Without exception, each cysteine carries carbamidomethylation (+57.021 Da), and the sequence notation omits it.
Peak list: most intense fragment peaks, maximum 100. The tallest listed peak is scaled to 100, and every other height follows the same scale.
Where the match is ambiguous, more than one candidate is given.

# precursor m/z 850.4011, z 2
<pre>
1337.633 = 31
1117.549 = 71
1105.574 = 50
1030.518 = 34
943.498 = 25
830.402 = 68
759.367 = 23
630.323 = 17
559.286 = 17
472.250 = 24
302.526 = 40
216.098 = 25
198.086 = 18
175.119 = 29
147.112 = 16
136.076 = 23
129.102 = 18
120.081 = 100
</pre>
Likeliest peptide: NTFGYSSLAEASPAER (secure)
Molecular formula: C73H110N20O27
Precursor error: +1.6 ppm
Cleavages seen: 11 of 15
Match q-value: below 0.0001
Interpreted peaks: 120.08 immonium F, 136.08 immonium Y, 175.12 y1, 198.09 b2-H2O, 216.10 b2, 472.25 y4, 559.29 y5, 630.32 y6, 759.37 y7, 830.40 y8, 943.50 y9, 1030.52 y10, 1117.55 y11, 1337.63 y13

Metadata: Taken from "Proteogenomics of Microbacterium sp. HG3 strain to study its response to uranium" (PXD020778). The biological material was derived from Microbacterium sp. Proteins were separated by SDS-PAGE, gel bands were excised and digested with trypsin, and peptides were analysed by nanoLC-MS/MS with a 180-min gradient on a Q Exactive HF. Sample conditions: strain: HG3. Enzyme used for proteolysis: trypsin. Measurements were performed with Q Exactive HF as the instrument.